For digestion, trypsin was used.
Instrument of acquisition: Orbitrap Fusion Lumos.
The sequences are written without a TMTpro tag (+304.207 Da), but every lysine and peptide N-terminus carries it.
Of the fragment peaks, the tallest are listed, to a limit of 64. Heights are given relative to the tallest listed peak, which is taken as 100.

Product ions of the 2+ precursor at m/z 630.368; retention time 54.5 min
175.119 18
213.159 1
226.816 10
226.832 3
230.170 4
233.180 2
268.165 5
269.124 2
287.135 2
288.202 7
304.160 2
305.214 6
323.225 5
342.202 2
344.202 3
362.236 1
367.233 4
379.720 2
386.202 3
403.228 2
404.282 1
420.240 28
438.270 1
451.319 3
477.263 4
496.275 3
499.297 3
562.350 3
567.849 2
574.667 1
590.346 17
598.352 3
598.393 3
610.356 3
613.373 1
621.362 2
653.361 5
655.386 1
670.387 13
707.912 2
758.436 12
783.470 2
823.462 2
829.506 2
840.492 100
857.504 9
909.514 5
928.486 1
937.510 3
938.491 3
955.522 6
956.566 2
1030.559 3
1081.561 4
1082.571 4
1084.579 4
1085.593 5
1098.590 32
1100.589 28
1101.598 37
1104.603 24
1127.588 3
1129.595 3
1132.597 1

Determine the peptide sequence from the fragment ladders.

The 2+ precursor at m/z 630.368 corresponds to a neutral mass of 1258.721 Da.

From a start of water plus a proton (19.018), the y ions read from the C-terminal end:
y1 175.119: +156.101 = R
y2 304.160: +129.041 = E
y3 403.228: +99.068 = V
y(n) 670.387: +267.159 = a stretch of undetermined residues
y(n) 783.470: +113.083 = L/I
y(n) 840.492: +57.022 = G
Last y -> MH+ (whole peptide): 419.24 = D with the terminal +304.21

b ladder, read from the N-terminal end, beginning with a proton (1.007):
b1 420.240: +419.233 = D with the terminal +304.21
b2 477.263: +57.023 = G
b3 590.346: +113.083 = L/I
b5 758.436: +168.090 = perhaps A + P (order unknown)
b6 857.504: +99.068 = V
b7 956.566: +99.062 = V
Going from the last b ion to the whole peptide (MH+ minus water): 285.15 = perhaps E + R, or V + W (order unknown)

That gives DGL[168.090]VVER; these steps do not settle the rest. L is written for L/I.

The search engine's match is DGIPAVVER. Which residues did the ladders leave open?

168.090: PA, 168.090 by calculation
Peptide mass: 1258.721 Da (calculated).

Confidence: 99%
Labelled peaks:
  175.12 y1
  268.17 int. GIP
  287.14 y2-NH3
  304.16 y2
  305.21 cleaved tag
  367.23 int. PAVV
  386.20 y3-NH3
  403.23 y3
  420.24 b1
  477.26 b2
  496.28 int. PAVVE
  562.35 a3
  590.35 b3
  621.36 parent-H2O(2+)
  653.36 y6-NH3
  670.39 y6
  758.44 b5
  783.47 y7
  823.46 y8-NH3
  829.51 a6
  840.49 y8
  857.50 b6
  956.57 b7